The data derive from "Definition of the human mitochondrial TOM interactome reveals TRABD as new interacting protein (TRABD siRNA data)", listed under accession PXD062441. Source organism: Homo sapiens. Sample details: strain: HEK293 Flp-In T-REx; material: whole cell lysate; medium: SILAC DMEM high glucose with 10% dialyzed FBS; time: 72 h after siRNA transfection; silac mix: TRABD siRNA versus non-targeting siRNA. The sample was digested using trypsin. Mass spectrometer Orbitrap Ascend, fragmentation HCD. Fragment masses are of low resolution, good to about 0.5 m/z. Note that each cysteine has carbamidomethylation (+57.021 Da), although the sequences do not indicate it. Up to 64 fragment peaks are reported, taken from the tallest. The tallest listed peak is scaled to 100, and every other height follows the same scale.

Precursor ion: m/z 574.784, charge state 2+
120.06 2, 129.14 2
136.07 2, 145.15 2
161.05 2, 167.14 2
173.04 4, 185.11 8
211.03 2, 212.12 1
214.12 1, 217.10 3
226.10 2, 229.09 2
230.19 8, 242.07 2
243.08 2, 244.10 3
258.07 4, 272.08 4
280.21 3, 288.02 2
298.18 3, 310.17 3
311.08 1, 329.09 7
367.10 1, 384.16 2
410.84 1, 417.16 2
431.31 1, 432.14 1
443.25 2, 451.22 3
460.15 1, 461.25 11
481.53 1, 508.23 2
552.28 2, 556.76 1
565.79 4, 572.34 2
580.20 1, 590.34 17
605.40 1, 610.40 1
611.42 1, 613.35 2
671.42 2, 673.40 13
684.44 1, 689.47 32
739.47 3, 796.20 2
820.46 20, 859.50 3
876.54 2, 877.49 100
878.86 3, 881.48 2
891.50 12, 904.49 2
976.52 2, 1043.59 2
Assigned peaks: 185.11: y1, 298.18: y2, 461.25: y3, 590.34: y4, 689.47: y5, 820.46: y6, 877.49: y7, 976.52: y8, 173.04: b2, 272.08: b3, 329.09: b4, 280.21: y2-H2O, 443.25: y3-H2O, 572.34: y4-H2O, 859.50: y7-H2O, 145.15: a2, 244.10: a3, 565.79: precursor-H2O^2+, 136.07: Imm-Y
Peptide: DGVGMVEYLR[+10.0083], probability 99%
Modifications: a heavy SILAC label on R10 | Matched intensity: 68% | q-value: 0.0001 | Protein: Serine/arginine-rich splicing factor 9 (SRSF9, Q13242) | Location: 145-154 | Order not shown by the fragments: D1-G2